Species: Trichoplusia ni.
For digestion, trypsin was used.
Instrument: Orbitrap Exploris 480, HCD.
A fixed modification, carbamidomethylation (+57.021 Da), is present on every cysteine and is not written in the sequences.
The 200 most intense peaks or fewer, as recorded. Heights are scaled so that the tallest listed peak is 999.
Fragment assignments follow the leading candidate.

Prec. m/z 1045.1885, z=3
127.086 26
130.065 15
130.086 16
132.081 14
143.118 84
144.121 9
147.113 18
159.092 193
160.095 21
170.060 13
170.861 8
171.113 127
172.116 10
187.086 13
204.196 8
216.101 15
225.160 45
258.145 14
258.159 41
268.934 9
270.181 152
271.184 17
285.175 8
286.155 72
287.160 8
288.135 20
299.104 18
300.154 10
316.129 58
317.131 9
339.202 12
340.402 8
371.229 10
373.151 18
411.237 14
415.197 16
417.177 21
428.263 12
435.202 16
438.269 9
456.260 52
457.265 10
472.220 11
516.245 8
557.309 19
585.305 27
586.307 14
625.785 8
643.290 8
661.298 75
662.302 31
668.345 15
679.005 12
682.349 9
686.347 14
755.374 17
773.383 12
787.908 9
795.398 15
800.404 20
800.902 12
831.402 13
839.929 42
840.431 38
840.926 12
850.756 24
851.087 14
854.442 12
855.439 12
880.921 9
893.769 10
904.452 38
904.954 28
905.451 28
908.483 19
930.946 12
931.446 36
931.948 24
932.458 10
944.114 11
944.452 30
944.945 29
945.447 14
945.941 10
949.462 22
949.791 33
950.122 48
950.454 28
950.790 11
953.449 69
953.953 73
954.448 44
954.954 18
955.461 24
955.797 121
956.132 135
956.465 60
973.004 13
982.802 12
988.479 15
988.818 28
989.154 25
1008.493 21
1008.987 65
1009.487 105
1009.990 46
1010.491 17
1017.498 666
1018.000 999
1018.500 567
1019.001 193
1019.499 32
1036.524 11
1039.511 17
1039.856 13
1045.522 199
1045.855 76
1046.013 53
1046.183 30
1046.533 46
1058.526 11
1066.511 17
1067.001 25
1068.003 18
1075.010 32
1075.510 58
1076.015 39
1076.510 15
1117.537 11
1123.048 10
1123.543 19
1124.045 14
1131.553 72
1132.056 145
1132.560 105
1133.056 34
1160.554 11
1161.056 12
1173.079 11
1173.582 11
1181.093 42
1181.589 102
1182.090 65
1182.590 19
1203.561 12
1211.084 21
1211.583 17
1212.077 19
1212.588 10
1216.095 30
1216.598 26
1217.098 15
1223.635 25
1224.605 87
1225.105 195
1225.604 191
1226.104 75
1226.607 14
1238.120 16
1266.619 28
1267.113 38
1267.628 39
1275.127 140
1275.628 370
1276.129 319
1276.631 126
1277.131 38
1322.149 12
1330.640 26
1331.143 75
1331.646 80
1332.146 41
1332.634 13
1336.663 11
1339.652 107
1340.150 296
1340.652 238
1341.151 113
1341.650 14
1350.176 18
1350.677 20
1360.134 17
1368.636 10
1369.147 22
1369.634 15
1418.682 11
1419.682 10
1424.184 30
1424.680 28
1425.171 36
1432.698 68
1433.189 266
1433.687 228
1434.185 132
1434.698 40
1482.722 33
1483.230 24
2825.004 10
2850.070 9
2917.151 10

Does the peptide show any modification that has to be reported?
No.

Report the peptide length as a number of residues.
27 residues.

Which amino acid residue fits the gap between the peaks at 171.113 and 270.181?
Peak-to-peak difference 99.068; matches valine (V), residue mass 99.068.

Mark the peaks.
y(1) at 147.113 | y(3) at 435.202 | y(5) at 661.298 | y(14) 2+ at 839.929 | y(15) 2+ at 904.452 | y(17) 2+ at 1017.498 | y(18) 2+ at 1075.010 | y(19) 2+ at 1131.553 | y(20) 2+ at 1181.093 | y(21) 2+ at 1224.605 | y(22) 2+ at 1275.127 | y(23) 2+ at 1339.652 | y(24) 2+ at 1432.698 | y(24) 3+ at 955.461 | y(25) 3+ at 988.479 | b(2) at 171.113 | b(3) at 270.181 | b(4) at 456.260 | b(5) at 585.305 | b(6) at 686.347 | b(7) at 773.383 | b(24) 2+ at 1350.176 | y(1)-NH3 at 130.086 | y(2)-NH3 at 258.145 | y(5)-H2O at 643.290 | y(17)-H2O 2+ at 1008.493 | y(17)-NH3 2+ at 1008.987 | y(19)-NH3 2+ at 1123.048 | y(21)-NH3 2+ at 1216.095 | y(22)-NH3 2+ at 1266.619 | y(23)-H2O 2+ at 1330.640 | y(23)-NH3 2+ at 1331.143 | y(24)-NH3 2+ at 1424.184 | b(6)-H2O at 668.345 | b(7)-H2O at 755.374 | b(8)-H2O at 854.442 | a(2) at 143.118 | a(4) at 428.263 | a(5) at 557.309 | precursor-NH3 3+ at 1039.511 | int EGI at 300.154 | int VWE at 415.197 | int WET at 417.177 | int VWET at 516.245 | int PEEGIR at 682.349 | W immonium at 159.092 | a(2) iso1 at 144.121 | W immonium iso1 at 160.095 | b(2) iso1 at 172.116 | b(3) iso1 at 271.184 | b(4) iso1 at 457.265 | b(5) iso1 at 586.307 | y(5) iso1 at 662.302 | y(14) 2+ iso1 at 840.431 | y(14) 2+ iso2 at 840.926 | b(8)-H2O iso1 at 855.439 | y(15) 2+ iso1 at 904.954 | y(15) 2+ iso2 at 905.451 | y(25) 3+ iso1 at 988.818 | y(25) 3+ iso2 at 989.154 | y(17)-NH3 2+ iso1 at 1009.487 | y(17)-NH3 2+ iso2 at 1009.990 | y(17)-NH3 2+ iso3 at 1010.491 | y(17) 2+ iso1 at 1018.000 | y(17) 2+ iso2 at 1018.500 | y(17) 2+ iso3 at 1019.001 | y(18) 2+ iso1 at 1075.510 | y(18) 2+ iso2 at 1076.015 | y(18) 2+ iso3 at 1076.510 | y(19)-NH3 2+ iso1 at 1123.543 | y(19)-NH3 2+ iso2 at 1124.045 | y(19) 2+ iso1 at 1132.056 | y(19) 2+ iso2 at 1132.560 | y(19) 2+ iso3 at 1133.056 | y(20) 2+ iso1 at 1181.589 | y(20) 2+ iso2 at 1182.090 | y(20) 2+ iso3 at 1182.590 | y(21)-NH3 2+ iso1 at 1216.598 | y(21)-NH3 2+ iso2 at 1217.098 | y(21) 2+ iso1 at 1225.105 | y(21) 2+ iso2 at 1225.604 | y(21) 2+ iso3 at 1226.104 | y(22)-NH3 2+ iso1 at 1267.113 | y(22) 2+ iso1 at 1275.628 | y(22) 2+ iso2 at 1276.129 | y(22) 2+ iso3 at 1276.631 | y(23)-NH3 2+ iso1 at 1331.646 | y(23)-NH3 2+ iso2 at 1332.146 | y(23) 2+ iso1 at 1340.150 | y(23) 2+ iso2 at 1340.652 | y(23) 2+ iso3 at 1341.151 | b(24) 2+ iso1 at 1350.677 | y(24)-NH3 2+ iso1 at 1424.680 | y(24)-NH3 2+ iso2 at 1425.171

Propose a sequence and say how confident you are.
GLVWETSVLDPEEGIRFRGMSIPECQK
P(correct): 0.99
Next best: none found